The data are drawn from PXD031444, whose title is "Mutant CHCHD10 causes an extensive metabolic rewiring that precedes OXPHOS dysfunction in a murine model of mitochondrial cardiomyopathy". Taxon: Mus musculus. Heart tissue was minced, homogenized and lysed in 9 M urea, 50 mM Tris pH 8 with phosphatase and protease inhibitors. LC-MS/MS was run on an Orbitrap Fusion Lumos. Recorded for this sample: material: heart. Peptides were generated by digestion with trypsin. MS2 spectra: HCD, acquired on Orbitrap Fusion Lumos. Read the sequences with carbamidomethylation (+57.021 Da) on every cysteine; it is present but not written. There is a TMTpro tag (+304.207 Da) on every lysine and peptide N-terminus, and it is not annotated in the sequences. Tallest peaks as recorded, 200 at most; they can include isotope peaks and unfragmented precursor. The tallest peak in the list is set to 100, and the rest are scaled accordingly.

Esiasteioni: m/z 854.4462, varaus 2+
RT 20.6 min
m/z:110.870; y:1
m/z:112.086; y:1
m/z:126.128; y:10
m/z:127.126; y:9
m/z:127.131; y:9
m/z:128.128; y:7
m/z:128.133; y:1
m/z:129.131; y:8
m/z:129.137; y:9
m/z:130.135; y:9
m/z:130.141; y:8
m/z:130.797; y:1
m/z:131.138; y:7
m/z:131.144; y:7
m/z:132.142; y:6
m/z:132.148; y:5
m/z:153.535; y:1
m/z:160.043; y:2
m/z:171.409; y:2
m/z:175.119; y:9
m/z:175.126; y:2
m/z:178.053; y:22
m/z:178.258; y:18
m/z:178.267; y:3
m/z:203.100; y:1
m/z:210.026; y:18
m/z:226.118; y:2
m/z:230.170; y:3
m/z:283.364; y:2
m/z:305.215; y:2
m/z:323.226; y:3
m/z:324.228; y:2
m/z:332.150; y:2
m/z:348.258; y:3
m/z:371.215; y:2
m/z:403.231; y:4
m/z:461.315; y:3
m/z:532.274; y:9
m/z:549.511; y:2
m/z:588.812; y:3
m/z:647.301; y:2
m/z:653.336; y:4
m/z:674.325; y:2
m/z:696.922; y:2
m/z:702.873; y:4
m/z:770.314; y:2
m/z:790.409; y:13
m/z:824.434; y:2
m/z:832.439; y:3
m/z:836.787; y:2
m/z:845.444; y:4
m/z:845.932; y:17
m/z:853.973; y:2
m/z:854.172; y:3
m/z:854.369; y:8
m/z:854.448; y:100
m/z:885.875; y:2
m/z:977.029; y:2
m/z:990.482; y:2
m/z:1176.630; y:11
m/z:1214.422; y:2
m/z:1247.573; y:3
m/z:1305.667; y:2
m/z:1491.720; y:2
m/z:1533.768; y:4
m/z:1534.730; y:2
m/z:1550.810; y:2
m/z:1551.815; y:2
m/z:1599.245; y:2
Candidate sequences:
- RAGELTEDEVER, 99%
Mods: only the fixed ones
Elemental formula: C64[13C]7H119N19[15N]2O27
Theoretical neutral mass: 1706.8760 Da
Precursor error: +1.1 ppm
Bonds covered: 7 of 11
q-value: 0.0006
Neutral mass: 1706.878 Da
Order not fixed by the main ion series: A2-E4, L5-E7
Annotated peaks: parent^2 (854.448); parent-NH3^2 (845.932); b8 (1176.630); reporter ion (126.128); reporter ion (127.131); y1 (175.119); reporter ion (127.126); y4 (532.274); reporter ion (130.135); reporter ion (129.137); reporter ion (129.131); reporter ion (130.141); reporter ion (128.128); reporter ion (131.144); reporter ion (131.138); reporter ion (132.142); reporter ion (132.148); b11 (1533.768); parent-H2O^2 (845.444); b9^2 (653.336); y3 (403.231); b10^2 (702.873); b8^2 (588.812); y11 (1247.573); b1 (461.315); y5 (647.301); y8 (990.482); tag ion (305.215); b9 (1305.667); reporter ion (128.133); immonium R-NH3 (112.086)